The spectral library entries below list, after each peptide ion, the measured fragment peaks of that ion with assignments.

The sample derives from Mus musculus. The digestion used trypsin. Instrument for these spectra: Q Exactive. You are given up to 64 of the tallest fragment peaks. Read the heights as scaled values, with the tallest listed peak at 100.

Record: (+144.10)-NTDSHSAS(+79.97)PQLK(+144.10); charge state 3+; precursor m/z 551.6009
110.072  100 "immonium H",
291.215  58 "y1+",
337.164  42,
404.300  39 "y2+",
475.228  33 "b3+",
629.411  29 "y4+",
562.260  29 "b4+",
336.166  28,
136.076  24,
350.163  18 "b5++",
393.679  17 "b6++",
145.109  17 "whole tag",
544.249  16 "b4-H2O+",
605.338  16,
384.674  16 "b6-H2O++",
673.321  15,
515.331  14 "y3-NH3+",
402.247  14,
463.709  14 "b8-H3PO4++",
225.098  12 "internal SH",
386.153  11,
167.082  11,
295.140  9,
145.114  9,
226.119  9 "internal PQ",
251.140  8,
315.209  8 "y4++",
346.169  7,
609.277  7,
175.119  7,
769.469  7 "y6-H3PO4+",
406.195  7,
698.432  7 "y5-H3PO4+",
720.363  7,
532.358  7 "y3+",
404.699  7,
370.676  6,
671.324  6,
102.055  6,
419.275  6,
454.704  6,
349.720  5 "y5-H3PO4++",
379.682  5,
476.209  5,
259.152  5 "b1+",
112.087  5,
519.281  5 "precursor-H3PO4+++ 13C",
195.077  5,
327.161  5,
101.071  5 "immonium Q",
726.429  5,
401.263  5,
518.944  5 "precursor-H3PO4+++",
197.104  5 "internal SH-CO",
681.408  5,
514.349  4 "y3-H2O+",
656.294  4,
228.182  4,
530.306  4,
282.210  4,
513.277  4,
341.157  4 "b5-H2O++",
388.269  4,
139.087  4
Match confidence: highly likely

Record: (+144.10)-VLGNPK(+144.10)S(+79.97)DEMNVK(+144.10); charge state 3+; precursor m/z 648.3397
145.109  100 "whole tag",
291.215  83 "y1+",
659.358  80 "y9-H3PO4++",
615.681  64 "precursor-H3PO4+++",
244.177  48 "b1+",
528.327  48 "b4+",
801.430  43 "y12-H3PO4++",
541.317  37 "b8-H3PO4++",
850.968  34,
216.182  29 "a1+",
390.283  29 "y2+",
145.114  28,
120.081  25,
764.413  23 "y5+",
637.340  21,
948.455  19 "y7-H3PO4+",
554.308  19,
504.326  18 "y3+",
635.365  18 "y4+",
744.893  17 "y11-H3PO4++",
1173.600  15,
728.877  13,
838.453  12,
449.294  12 "b6++",
414.285  12 "b3+",
650.852  12,
175.119  11,
621.687  10,
650.353  10,
301.200  10,
605.838  9 "b9-H3PO4++",
610.005  9,
101.088  9,
110.072  9,
610.831  8 "y8-H3PO4++",
928.429  8,
879.437  5 "y6+",
228.183  5,
999.507  5,
707.866  5,
668.362  5,
728.381  5 "b11-H3PO4++",
102.055  5 "immonium E",
143.109  5,
370.256  5 "internal PK(+144.10)",
357.262  5 "b2+",
129.102  5,
483.802  5 "b7-H3PO4++",
1345.668  5,
792.420  5,
550.322  5,
185.165  4,
609.675  4,
615.342  4,
683.347  4,
716.379  4 "y10-H3PO4++",
967.493  4,
954.396  4,
1317.709  4 "y9-H3PO4+",
1344.670  4,
753.475  4,
246.193  4,
937.516  4,
724.302  3
Match confidence: almost certain

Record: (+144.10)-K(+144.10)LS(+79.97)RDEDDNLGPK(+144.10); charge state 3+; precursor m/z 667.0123
634.354  100 "precursor-H3PO4+++",
445.289  45 "y3+",
388.268  40 "y2+",
615.321  36 "b8-H3PO4++",
359.029  34,
557.809  28 "b7-H3PO4++",
672.344  27 "b9-H3PO4++",
878.974  26,
291.215  20 "y1+",
628.680  15,
435.774  15 "b5-H3PO4++",
672.417  13 "y5+",
145.109  10 "whole tag",
558.373  10 "y4+",
787.443  9 "y6+",
167.056  7,
427.262  7,
870.466  7,
387.265  7,
714.889  6,
757.397  6 "b11-H3PO4++",
606.809  6,
628.351  6,
500.295  6 "b6-H3PO4++",
225.043  5,
640.358  5,
663.830  5,
549.296  5,
566.814  5,
729.387  5 "b10-H3PO4++ 13C",
508.809  5,
285.010  5,
244.166  5,
228.182  5,
239.095  4,
1085.534  4,
566.320  4,
194.637  4 "y2++",
728.887  4 "b10-H3PO4++",
486.297  4,
624.330  4,
1343.681  4 "b9-H3PO4+",
444.780  4,
634.066  4,
301.187  4,
301.200  4,
378.261  3 "b4-H3PO4++",
127.087  3,
742.879  3 "y12-H3PO4++",
869.968  3,
130.098  3,
357.249  3,
893.472  3,
145.114  3,
579.331  3,
355.070  3,
509.304  3,
410.251  3,
658.345  3,
970.510  3,
299.062  3,
1612.832  3,
623.337  3,
386.773  3
Match confidence: almost certain

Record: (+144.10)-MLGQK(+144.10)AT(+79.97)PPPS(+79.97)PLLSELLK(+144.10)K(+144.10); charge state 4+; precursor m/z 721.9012
500.796  100 "b7-H3PO4++",
1005.655  27 "y6+",
535.325  24,
1000.586  24 "b7-H3PO4+",
291.214  24 "y1+",
856.484  21,
503.332  20 "y6++",
563.412  19 "y2+",
361.187  19,
145.109  18 "whole tag",
1118.737  18 "y7+",
264.134  17,
699.450  17 "y10-H3PO4++",
796.503  17 "y12-H3PO4++",
549.324  17 "b8-H3PO4++",
845.030  16 "y13-H3PO4++",
713.450  16,
559.876  15 "y7++",
276.150  14 "b1+",
676.497  14 "y3+",
423.761  14 "b5++",
459.278  14 "b6++",
280.165  14,
680.885  13,
126.055  13,
357.219  12,
500.297  12,
477.278  12,
183.149  10 "internal PL-CO",
673.163  10,
725.444  10,
612.360  10,
789.580  9 "y4+",
145.114  6,
747.978  6 "y11-H3PO4++",
195.113  6 "internal PP",
195.076  6,
1328.869  6 "y9+",
409.762  5,
228.182  5,
167.081  5,
445.281  5,
239.161  5,
175.119  5,
395.296  5 "y4++",
499.793  5,
673.416  5,
120.081  5,
806.008  4,
509.937  4,
702.406  4,
211.144  4 "internal PL",
690.390  4,
665.445  4,
583.854  4,
110.072  4,
487.809  4,
389.239  4 "b2+",
411.753  4,
282.145  4,
1494.924  4,
849.515  4,
248.154  4 "a1+",
101.071  4 "immonium Q"
Match confidence: almost certain